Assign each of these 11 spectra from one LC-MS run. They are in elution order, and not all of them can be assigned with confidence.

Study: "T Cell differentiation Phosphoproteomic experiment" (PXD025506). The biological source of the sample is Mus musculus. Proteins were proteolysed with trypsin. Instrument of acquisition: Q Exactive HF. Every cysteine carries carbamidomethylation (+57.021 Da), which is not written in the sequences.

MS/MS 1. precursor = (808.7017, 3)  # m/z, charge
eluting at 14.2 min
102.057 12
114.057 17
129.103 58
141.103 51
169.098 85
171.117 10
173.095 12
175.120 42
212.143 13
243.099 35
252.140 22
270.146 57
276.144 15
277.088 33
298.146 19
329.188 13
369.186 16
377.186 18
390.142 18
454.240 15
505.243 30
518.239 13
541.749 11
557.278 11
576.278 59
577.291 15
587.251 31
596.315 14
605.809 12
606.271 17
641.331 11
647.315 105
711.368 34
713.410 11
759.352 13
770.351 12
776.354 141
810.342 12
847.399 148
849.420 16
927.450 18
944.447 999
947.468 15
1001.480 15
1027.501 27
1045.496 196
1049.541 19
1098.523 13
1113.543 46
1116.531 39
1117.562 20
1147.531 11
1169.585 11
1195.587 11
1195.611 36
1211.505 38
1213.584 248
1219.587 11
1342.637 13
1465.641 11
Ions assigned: 175.120 is y1+; 377.186 is y3+; 505.243 is y4+; 576.278 is y5+; 647.315 is y6+; 776.354 is y7+; 847.399 is y8+; 944.447 is y9+; 1045.496 is y10+; 1116.531 is y11+; 1213.584 is y12+; 1342.637 is y13+; 114.057 is b1+; 243.099 is b2+; 390.142 is b3+; 518.239 is b4+; 1211.505 is b10+; 1027.501 is y10-H2O+; 1098.523 is y11-H2O+; 1195.587 is y12-H2O+; 1147.531 is y21-NH3++; 587.251 is b5-H3PO4+; 1113.543 is b10-H3PO4+; 557.278 is b10-H3PO4++; 141.103 is int PA-CO; 169.098 is int PA; 270.146 is int PAT; 277.088 is int EM[Oxidation]; 102.057 is immonium E
Ranking:
1. [Acetyl]-AEM[Oxidation]KS[Phospho]PTKAEPATPAEAAQSDR - 90%
2. [Acetyl]-AEM[Oxidation]KSPT[Phospho]KAEPATPAEAAQSDR - 5%
The peaks do not settle the modification site.

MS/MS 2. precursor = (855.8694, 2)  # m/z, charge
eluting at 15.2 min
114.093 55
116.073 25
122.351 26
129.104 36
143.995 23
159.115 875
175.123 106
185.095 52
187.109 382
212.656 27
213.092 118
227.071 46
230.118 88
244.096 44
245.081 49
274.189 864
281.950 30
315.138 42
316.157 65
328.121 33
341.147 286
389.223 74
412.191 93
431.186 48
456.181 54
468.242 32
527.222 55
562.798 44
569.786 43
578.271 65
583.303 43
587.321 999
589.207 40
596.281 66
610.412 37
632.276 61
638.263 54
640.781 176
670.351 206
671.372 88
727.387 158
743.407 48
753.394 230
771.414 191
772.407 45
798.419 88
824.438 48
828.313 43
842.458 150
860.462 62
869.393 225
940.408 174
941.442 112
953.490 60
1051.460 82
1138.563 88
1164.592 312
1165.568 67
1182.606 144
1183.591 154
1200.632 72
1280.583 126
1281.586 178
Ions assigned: 175.123 is y1+; 274.189 is y2+; 389.223 is y3+; 587.321 is y5+; 869.393 is y7+; 940.408 is y8+; 1280.583 is y11+; 640.781 is y11++; 187.109 is b2+; 316.157 is b3+; 431.186 is b4+; 670.351 is y6-H3PO4+; 771.414 is y7-H3PO4+; 842.458 is y8-H3PO4+; 1051.460 is y9-NH3+; 1182.606 is y11-H3PO4+; 632.276 is y11-NH3++; 159.115 is a2+; 244.096 is int DQ; 341.147 is int PDQ; 1281.586 is y11+ isotope
Ranking:
1. SVEDPDQATT[Phospho]PTDVR - 98%

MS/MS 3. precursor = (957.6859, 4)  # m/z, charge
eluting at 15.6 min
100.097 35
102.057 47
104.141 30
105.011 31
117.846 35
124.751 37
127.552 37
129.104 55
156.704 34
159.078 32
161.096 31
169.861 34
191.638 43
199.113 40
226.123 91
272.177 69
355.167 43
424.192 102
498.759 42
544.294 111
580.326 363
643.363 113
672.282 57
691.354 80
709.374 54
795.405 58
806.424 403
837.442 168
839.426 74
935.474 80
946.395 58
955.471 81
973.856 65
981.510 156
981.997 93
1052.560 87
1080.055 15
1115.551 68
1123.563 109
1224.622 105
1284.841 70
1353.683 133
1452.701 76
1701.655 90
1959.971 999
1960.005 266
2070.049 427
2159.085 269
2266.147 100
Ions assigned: 272.177 is y2+; 544.294 is y5+; 643.363 is y6+; 837.442 is y8+; 1123.563 is y11+; 1224.622 is y12+; 1353.683 is y13+; 1452.701 is y14+; 795.405 is y15++; 1959.971 is y19+; 2159.085 is y21+; 1080.055 is y21++; 1115.551 is y22++; 955.471 is y29+++; 2070.049 is y20-H2O+; 672.282 is b6-H3PO4+; 159.078 is int AS; 226.123 is int PQ; 355.167 is int PQE; 102.057 is immonium E
Ranking:
1. M[Oxidation]TPQES[Phospho]PPASSSSSQAAQPVSSHVETASQGHVGSQPR - 40%
2. M[Oxidation]T[Phospho]PQESPPASSSSSQAAQPVSSHVETASQGHVGSQPR - 25%
3. M[Oxidation]TPQESPPAS[Phospho]SSSSQAAQPVSSHVETASQGHVGSQPR - 5%
4. M[Oxidation]TPQESPPASS[Phospho]SSSQAAQPVSSHVETASQGHVGSQPR - 5%
The peaks do not settle the modification site.

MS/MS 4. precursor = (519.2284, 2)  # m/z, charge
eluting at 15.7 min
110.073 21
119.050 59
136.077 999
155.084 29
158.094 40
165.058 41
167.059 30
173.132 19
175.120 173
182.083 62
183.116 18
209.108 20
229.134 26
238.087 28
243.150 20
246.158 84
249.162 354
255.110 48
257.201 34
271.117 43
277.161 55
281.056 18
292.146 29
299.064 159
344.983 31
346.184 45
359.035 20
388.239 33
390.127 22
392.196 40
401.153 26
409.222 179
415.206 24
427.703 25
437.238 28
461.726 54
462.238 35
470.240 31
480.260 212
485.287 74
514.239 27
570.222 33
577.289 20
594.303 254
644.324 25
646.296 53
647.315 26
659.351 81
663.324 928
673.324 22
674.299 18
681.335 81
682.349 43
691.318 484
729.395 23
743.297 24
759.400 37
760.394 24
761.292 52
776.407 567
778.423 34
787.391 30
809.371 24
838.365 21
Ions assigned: 175.120 is y1+; 246.158 is y2+; 409.222 is y3+; 480.260 is y4+; 594.303 is y5+; 158.094 is y1-NH3+; 392.196 is y3-NH3+; 663.324 is y6-H3PO4+; 743.297 is y6-H2O+; 776.407 is y7-H3PO4+; 249.162 is a2+; 470.240 is parent-H3PO4++; 136.077 is immonium Y
Ranking:
1. YLS[Phospho]NAYAR - 99%

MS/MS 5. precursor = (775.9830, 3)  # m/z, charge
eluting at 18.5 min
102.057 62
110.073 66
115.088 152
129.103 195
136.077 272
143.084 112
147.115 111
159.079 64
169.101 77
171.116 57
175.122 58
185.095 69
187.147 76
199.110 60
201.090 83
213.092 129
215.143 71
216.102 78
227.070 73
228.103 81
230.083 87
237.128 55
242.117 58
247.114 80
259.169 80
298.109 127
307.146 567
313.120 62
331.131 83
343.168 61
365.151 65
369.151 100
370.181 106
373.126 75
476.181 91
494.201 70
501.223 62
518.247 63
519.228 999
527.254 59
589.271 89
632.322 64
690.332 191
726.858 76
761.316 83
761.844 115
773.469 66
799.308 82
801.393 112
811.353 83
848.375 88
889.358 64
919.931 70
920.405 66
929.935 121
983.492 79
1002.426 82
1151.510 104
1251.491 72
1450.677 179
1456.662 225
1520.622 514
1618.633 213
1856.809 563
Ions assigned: 147.115 is y1+; 307.146 is y2+; 519.228 is y4+; 632.322 is y5+; 799.308 is y6+; 1618.633 is y14+; 230.083 is b3+; 494.201 is b5+; 129.103 is y1-H2O+; 501.223 is y4-H2O+; 848.375 is y7-H3PO4+; 1520.622 is y14-H3PO4+; 811.353 is y15-H3PO4++; 476.181 is b5-H2O+; 589.271 is b6-H2O+; 242.117 is int PGS; 102.057 is immonium E; 136.077 is immonium Y
Ranking:
1. GGDYTLTPGSQSSEM[Oxidation]S[Phospho]LPDCK - 80%

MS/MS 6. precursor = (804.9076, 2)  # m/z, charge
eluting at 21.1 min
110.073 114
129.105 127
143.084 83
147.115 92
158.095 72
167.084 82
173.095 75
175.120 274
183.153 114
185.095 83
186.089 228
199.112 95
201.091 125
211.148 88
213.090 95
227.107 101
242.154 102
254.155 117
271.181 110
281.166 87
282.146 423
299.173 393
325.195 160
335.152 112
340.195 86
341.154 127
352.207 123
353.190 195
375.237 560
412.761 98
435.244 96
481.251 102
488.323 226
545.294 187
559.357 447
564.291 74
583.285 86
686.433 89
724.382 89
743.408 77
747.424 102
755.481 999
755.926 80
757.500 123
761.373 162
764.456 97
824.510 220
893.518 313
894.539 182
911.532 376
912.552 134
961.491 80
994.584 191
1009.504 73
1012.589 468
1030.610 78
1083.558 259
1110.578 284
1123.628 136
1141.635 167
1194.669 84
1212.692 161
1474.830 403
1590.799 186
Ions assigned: 175.120 is y1+; 375.237 is y3+; 488.323 is y4+; 559.357 is y5+; 755.481 is y7+; 1009.504 is y9+; 186.089 is b2+; 299.173 is b3+; 824.510 is y8-H3PO4+; 412.761 is y8-H3PO4++; 911.532 is y9-H3PO4+; 1012.589 is y10-H3PO4+; 1141.635 is y11-H3PO4+; 281.166 is b3-H2O+; 282.146 is b3-NH3+; 158.095 is a2+; 271.181 is a3+; 755.926 is parent-H3PO4++
Ranking:
1. QGLAETSS[Phospho]PVAISLR - 98%

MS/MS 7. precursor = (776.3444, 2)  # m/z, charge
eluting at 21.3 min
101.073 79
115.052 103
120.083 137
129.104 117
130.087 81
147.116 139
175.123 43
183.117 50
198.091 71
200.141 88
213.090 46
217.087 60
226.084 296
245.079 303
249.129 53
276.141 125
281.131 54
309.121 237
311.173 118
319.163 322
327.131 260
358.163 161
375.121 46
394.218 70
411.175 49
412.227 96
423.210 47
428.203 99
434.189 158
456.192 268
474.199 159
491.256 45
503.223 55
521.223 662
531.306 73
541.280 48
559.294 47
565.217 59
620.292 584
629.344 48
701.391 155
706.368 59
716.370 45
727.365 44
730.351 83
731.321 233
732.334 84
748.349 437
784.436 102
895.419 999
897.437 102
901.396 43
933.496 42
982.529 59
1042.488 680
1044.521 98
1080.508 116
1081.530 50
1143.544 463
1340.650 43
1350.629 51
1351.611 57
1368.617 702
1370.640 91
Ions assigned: 319.163 is y3+; 434.189 is y4+; 521.223 is y5+; 620.292 is y6+; 748.349 is y7+; 895.419 is y8+; 1042.488 is y9+; 1143.544 is y10+; 129.104 is y1-H2O+; 130.087 is y1-NH3+; 731.321 is y7-NH3+; 311.173 is b3-H3PO4+; 559.294 is b5-H3PO4+; 933.496 is b8-H3PO4+; 120.083 is immonium F
Ranking:
1. LS[Phospho]QTFFQVSDGDK - 99%

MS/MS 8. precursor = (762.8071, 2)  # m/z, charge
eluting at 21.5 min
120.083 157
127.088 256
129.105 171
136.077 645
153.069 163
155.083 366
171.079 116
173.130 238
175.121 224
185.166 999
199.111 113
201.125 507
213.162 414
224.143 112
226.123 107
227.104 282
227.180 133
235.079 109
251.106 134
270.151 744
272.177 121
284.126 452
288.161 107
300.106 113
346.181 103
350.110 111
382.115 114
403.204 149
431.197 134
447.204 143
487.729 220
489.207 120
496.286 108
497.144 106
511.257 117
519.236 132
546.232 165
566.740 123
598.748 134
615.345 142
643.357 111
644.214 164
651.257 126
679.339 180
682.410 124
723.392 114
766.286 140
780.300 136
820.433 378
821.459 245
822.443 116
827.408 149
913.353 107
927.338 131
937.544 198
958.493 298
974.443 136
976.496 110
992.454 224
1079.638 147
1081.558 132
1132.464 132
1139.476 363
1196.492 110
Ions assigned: 213.162 is b2+; 496.286 is b5+; 643.357 is b6+; 992.454 is b9+; 1139.476 is b10+; 201.125 is y2-H3PO4+; 288.161 is y3-H3PO4+; 827.408 is b8-H2O+; 974.443 is b9-H2O+; 185.166 is a2+; 284.126 is int GPE; 350.110 is int DSM[Oxidation]; 382.115 is int SM[Oxidation]M[Oxidation]; 431.197 is int GPEF; 489.207 is int PEFD; 497.144 is int DSM[Oxidation]M[Oxidation]; 120.083 is immonium F
Ranking:
1. IVGPEFDSM[Oxidation]M[Oxidation]ST[Phospho]V - 65%
2. IVGPEFDSM[Oxidation]M[Oxidation]S[Phospho]TV - 30%
The peaks do not settle the modification site.

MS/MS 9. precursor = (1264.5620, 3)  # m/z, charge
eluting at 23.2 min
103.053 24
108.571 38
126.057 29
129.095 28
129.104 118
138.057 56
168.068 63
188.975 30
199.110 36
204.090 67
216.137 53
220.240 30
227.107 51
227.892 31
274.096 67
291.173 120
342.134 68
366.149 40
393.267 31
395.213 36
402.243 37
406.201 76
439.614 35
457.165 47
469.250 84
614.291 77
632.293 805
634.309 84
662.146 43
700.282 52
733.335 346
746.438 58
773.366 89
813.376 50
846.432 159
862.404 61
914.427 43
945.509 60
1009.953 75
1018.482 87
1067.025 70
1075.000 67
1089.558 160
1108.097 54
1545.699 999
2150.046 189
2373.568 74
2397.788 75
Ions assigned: 291.173 is y3+; 406.201 is y4+; 632.293 is y6+; 733.335 is y7+; 846.432 is y8+; 945.509 is y9+; 1089.558 is y11+; 1545.699 is y15+; 773.366 is y15++; 216.137 is b2+; 108.571 is b2++; 862.404 is b8+; 129.104 is y1-H2O+; 614.291 is y6-H2O+; 199.110 is b2-NH3+; 469.250 is b5-H3PO4+; 1075.000 is b19-H3PO4++; 227.107 is int PE; 342.134 is int PED
Ranking:
1. SKPSS[Phospho]PVVS[Phospho]EKEFNLDDNIPEDDSGVLTPEDSGK - 65%
2. SKPS[Phospho]SPVVS[Phospho]EKEFNLDDNIPEDDSGVLTPEDSGK - 20%
The peaks do not settle the modification site.

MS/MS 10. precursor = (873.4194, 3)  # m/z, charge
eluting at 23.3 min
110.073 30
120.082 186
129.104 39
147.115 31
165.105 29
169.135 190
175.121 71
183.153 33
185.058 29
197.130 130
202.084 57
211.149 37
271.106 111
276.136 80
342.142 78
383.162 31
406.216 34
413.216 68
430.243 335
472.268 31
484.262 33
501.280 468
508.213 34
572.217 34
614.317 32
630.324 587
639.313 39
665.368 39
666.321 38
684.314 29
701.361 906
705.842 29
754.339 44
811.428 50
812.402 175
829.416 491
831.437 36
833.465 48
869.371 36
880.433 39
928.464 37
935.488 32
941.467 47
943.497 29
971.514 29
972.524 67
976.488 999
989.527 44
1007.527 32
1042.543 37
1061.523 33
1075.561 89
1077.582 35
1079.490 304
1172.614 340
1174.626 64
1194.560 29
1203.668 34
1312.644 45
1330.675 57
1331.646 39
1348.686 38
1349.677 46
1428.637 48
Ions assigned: 175.121 is y1+; 430.243 is y4+; 501.280 is y5+; 630.324 is y6+; 701.361 is y7+; 829.416 is y8+; 976.488 is y9+; 1075.561 is y10+; 1172.614 is y11+; 928.464 is y18++; 202.084 is b2+; 413.216 is y4-NH3+; 812.402 is y8-NH3+; 185.058 is b2-NH3+; 271.106 is b3-H3PO4+; 342.142 is b4-H3PO4+; 665.368 is b7-H3PO4+; 972.524 is b10-H3PO4+; 1428.637 is b14-H2O+; 169.135 is int PV-CO; 197.130 is int PV; 276.136 is int FQ; 110.073 is immonium H; 120.082 is immonium F
Ranking:
1. SNS[Phospho]APLIHGLSDSSPVFQAEAPSAR - 70%
2. SNSAPLIHGLSDSS[Phospho]PVFQAEAPSAR - 15%
3. SNSAPLIHGLSDS[Phospho]SPVFQAEAPSAR - 5%
The peaks do not settle the modification site.

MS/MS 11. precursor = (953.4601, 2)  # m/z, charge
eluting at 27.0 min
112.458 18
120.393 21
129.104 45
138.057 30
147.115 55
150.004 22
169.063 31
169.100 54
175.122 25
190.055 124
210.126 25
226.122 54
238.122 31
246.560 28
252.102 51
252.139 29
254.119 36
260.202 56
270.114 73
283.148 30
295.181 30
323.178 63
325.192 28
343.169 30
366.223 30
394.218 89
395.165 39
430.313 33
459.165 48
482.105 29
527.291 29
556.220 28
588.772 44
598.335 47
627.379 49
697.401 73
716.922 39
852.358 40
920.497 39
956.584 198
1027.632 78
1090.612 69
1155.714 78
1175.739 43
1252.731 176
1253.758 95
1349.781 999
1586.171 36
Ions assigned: 147.115 is y1+; 260.202 is y2+; 430.313 is y4+; 956.584 is y10+; 1027.632 is y11+; 1252.731 is y14+; 1349.781 is y15+; 190.055 is b1+; 129.104 is y1-H2O+; 716.922 is y16-H3PO4++; 459.165 is b4-H3PO4+; 556.220 is b5-H3PO4+; 852.358 is b9-H3PO4+; 169.100 is int AP; 226.122 is int PGA
Ranking:
1. [Acetyl]-M[Oxidation]EGT[Phospho]PPGAAPSSALAAVLK - 90%